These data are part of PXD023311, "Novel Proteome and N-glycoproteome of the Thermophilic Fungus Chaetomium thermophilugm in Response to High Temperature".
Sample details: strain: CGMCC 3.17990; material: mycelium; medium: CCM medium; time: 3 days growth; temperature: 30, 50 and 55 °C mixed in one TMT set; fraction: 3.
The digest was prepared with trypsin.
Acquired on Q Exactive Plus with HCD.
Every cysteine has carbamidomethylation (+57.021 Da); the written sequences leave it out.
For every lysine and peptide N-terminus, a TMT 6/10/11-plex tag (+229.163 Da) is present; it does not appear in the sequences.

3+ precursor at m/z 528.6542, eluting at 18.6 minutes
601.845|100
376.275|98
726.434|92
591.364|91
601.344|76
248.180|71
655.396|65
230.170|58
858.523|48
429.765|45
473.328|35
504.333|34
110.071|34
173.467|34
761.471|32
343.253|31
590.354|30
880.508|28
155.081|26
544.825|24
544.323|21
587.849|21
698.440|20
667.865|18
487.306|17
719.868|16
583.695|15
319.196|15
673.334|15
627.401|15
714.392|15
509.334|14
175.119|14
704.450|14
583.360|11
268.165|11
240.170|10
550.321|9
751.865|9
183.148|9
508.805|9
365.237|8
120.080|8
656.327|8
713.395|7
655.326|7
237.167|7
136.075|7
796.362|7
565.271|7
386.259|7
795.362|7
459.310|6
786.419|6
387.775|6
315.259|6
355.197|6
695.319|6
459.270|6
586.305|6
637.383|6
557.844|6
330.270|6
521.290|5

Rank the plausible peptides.
LPSQAPGLSQK
Probability: 99%

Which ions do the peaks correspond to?
155.08 internal PG; 230.17 whole tag; 268.17 internal PGL; 315.26 a1+; 343.25 b1+; 355.20 internal PGLS; 376.28 y1+; 429.77 y6++; 487.31 y2-NH3+; 504.33 y2+; 591.36 y3+; 627.40 a4+; 637.38 b4-H2O+; 655.40 b4+; 698.44 a5+; 704.45 y4+; 726.43 b5+; 761.47 y5+; 858.52 y6+; 880.51 b7+

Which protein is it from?
GTPase-activating protein GYP7 (CTHT_0061650, G0SFD4, Chaetomium thermophilum), residues 831 to 841.

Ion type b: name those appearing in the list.
b1, b4, b5 and b7.

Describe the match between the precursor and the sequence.
Expected m/z 528.6556; deviation -2.6 ppm.